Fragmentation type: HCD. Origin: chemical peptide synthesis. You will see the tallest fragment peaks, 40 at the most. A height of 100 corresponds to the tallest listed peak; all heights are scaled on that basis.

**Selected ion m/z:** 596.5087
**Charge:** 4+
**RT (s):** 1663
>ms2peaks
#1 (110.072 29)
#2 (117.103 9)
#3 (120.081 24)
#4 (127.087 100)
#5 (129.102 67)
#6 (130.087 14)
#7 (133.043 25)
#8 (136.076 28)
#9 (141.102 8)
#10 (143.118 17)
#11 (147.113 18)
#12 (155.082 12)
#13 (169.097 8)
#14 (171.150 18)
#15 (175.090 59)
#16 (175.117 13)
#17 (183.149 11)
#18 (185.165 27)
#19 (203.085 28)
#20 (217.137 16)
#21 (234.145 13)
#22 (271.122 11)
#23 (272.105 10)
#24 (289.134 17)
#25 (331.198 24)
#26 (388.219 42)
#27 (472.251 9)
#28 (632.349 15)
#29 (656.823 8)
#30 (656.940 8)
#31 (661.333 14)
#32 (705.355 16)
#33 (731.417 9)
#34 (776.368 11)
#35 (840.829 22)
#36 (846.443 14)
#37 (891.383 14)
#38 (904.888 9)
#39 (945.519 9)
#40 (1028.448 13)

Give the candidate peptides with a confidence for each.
{"AMIVC(cam)KGC(cam)GAFC(cam)HDDC(cam)IGPSK": "high, 99%"}

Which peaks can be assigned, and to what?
[(110.072, "Imm-H"), (120.081, "Imm-F"), (127.087, "int GP-CO"), (129.102, "y(1)-H2O"), (130.087, "y(1)-NH3"), (133.043, "Imm-C(cam)"), (147.113, "y(1)"), (155.082, "int GP"), (175.090, "a(2)"), (203.085, "b(2)"), (234.145, "y(2)"), (289.134, "int C(cam)K"), (331.198, "y(3)"), (388.219, "y(4)"), (656.940, "y(17)^3"), (661.333, "y(6)"), (776.368, "y(7)"), (840.829, "y(15)^2"), (891.383, "y(8)"), (904.888, "y(16)^2"), (1028.448, "y(9)")]

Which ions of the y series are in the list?
y1, y2, y3, y4, y6, y7, y8, y9, y15, y16 and y17.

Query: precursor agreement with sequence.
Calculated m/z: 596.5085; error: +0.4 ppm.